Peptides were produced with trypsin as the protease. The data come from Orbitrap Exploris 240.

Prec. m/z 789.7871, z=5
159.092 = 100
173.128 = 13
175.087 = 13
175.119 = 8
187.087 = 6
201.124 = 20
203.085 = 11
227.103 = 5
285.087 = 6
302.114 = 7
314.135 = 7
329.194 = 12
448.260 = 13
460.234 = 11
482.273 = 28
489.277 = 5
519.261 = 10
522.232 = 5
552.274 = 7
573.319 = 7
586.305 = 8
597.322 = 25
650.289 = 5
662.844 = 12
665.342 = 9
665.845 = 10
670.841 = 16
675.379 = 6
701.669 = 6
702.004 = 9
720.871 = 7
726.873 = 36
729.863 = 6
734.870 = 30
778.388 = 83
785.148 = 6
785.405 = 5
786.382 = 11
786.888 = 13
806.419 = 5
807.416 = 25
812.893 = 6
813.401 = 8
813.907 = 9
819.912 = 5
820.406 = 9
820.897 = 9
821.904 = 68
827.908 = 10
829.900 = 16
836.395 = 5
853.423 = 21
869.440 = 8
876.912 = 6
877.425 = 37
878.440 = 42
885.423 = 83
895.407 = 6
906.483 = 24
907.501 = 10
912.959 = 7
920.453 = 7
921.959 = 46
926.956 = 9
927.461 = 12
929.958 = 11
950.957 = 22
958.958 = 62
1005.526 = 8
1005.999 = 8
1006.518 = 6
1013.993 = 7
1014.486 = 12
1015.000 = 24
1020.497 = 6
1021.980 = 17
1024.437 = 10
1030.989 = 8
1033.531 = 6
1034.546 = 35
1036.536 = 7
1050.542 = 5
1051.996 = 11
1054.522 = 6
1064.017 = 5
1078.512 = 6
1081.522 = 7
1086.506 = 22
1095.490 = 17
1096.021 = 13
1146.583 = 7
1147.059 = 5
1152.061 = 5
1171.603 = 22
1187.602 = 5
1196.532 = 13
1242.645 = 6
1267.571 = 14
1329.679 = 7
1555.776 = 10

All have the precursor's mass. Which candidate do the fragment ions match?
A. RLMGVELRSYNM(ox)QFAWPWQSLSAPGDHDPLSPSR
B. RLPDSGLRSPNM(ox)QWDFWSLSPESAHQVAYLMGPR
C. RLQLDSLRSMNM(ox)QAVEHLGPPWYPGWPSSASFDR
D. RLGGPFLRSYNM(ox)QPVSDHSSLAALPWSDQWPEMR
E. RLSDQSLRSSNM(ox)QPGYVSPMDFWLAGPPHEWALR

B = RLPDSGLRSPNM(ox)QWDFWSLSPESAHQVAYLMGPR. Matches (b and y ions) = 2 for A, 32 for B, 2 for C, 2 for D and 2 for E.

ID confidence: 98%
Peaks accounted for: 159.092 [imm W]; 173.128 [internal SL-CO]; 175.119 [y1]; 201.124 [internal SL]; 227.103 [internal PE]; 302.114 [internal WD]; 314.135 [internal SPE]; 329.194 [y3]; 448.260 [b8^2]; 460.234 [y4]; 482.273 [b4]; 519.261 [y14^3]; 522.232 [internal PESAH]; 552.274 [b14^3]; 573.319 [y5]; 586.305 [y10^2]; 597.322 [b11^2]; 650.289 [internal PESAHQ]; 665.342 [y12^2]; 665.845 [y12^2 isotope]; 670.841 [b12^2]; 701.669 [b17^3]; 702.004 [b17^3 isotope]; 729.863 [y13^2]; 734.870 [b13^2]; 778.388 [y14^2]; 786.382 [precursor-NH3^5]; 807.416 [y7]; 812.893 [y15-H2O^2]; 813.401 [y15-H2O^2 isotope]; 813.907 [y15-H2O^2 2nd isotope]; 821.904 [y15^2]; 827.908 [b14^2]; 869.440 [y16-H2O^2]; 876.912 [b15-NH3^2]; 878.440 [y16^2]; 885.423 [b15^2]; 906.483 [y8]; 912.959 [y17-H2O^2]; 921.959 [y17^2]; 958.958 [b16^2]; 1005.999 [y18-H2O^2]; 1015.000 [y18^2]; 1034.546 [y9]; 1051.996 [b17^2]; 1086.506 [b18-H2O^2]; 1152.061 [b19^2]; 1171.603 [y10]; 1242.645 [y11]; 1329.679 [y12]; 1555.776 [y14]